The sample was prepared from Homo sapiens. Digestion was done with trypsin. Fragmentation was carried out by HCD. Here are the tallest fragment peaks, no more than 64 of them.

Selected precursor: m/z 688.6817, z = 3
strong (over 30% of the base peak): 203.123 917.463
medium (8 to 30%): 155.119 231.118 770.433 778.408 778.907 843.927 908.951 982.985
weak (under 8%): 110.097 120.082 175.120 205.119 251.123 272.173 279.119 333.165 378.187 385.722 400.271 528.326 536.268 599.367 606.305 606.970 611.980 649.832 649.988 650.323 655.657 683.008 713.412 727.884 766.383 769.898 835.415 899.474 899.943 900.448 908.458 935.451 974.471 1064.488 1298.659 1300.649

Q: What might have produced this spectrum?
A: VMFMTRPTSNEGNAQKPR
Chance of being right: 99%
Other possibilities: nothing close

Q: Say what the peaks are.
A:
y(16)²⁺	917.463
a(2)	203.123
y(15)²⁺	843.927
y(17)²⁺	982.985
b(2)	231.118
y(14)²⁺ iso1	778.907
y(16)-NH3²⁺	908.951
y(14)²⁺	778.408
y(7)	770.433
y(16)³⁺	611.980
y(17)³⁺	655.657
y(2)	272.173
internal MF-CO	251.123
y(15)-NH3²⁺	835.415
imm(F)	120.082
y(16)-H2O²⁺	908.458
y(5)	599.367
y(17)-NH3²⁺	974.471
b(3)	378.187
y(4)	528.326
y(6)	713.412
y(13)²⁺	727.884
y(3)	400.271
y(14)-NH3²⁺	769.898
y(7)²⁺	385.722
y(12)	1298.659
y(8)	899.474
internal MF	279.119
precursor-NH3³⁺	683.008
y(12)²⁺	649.832
internal FMTR	536.268
b(6)	766.383
y(1)	175.120